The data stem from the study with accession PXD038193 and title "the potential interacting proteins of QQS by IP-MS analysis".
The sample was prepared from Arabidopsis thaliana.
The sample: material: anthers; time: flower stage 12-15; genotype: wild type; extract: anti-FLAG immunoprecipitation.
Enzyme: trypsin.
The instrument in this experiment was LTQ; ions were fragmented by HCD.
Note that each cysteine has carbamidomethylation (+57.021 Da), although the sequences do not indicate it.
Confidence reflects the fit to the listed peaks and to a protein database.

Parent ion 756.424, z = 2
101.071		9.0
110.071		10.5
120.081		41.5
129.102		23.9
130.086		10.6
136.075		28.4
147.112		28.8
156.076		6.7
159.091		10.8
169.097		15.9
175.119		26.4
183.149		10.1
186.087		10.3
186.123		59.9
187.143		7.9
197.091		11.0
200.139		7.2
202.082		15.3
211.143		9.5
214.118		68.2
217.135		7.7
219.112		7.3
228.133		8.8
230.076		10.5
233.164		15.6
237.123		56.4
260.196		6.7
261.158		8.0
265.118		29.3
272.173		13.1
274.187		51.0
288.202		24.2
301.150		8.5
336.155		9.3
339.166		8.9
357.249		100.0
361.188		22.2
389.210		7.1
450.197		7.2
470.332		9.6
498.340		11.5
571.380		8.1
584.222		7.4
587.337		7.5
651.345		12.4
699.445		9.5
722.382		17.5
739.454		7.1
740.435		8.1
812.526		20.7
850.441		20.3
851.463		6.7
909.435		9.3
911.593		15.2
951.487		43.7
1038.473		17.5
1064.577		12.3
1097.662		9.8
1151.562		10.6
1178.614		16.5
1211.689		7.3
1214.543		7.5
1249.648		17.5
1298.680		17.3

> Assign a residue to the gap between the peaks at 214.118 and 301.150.
It works out to 87.032, which fits serine (S) (residue mass 87.032).

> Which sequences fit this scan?
VNSNGEVLQTIPLK
P(correct): 99%

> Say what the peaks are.
y1 (147.112), y2 (260.196), y3 (357.249), y4 (470.332), y5 (571.380), y6 (699.445), y7 (812.526), y8 (911.593), y10 (1097.662), y11 (1211.689), b2 (214.118), b3 (301.150), y1-18 (129.102), y1-17 (130.086), b2-17 (197.091), b6-17 (584.222), a2 (186.123), imm. Q (101.071)
Apparently also in the isolation window: TYANLTQAYVDVR/2 at m/z 757.39, with y1 (175.119), b2 (265.118), y2 (274.187), b3 (336.155), b4 (450.197), y5 (651.345), y6 (722.382), y7 (850.441), y8 (951.487), y9 (1064.577), y10 (1178.614), y11 (1249.648)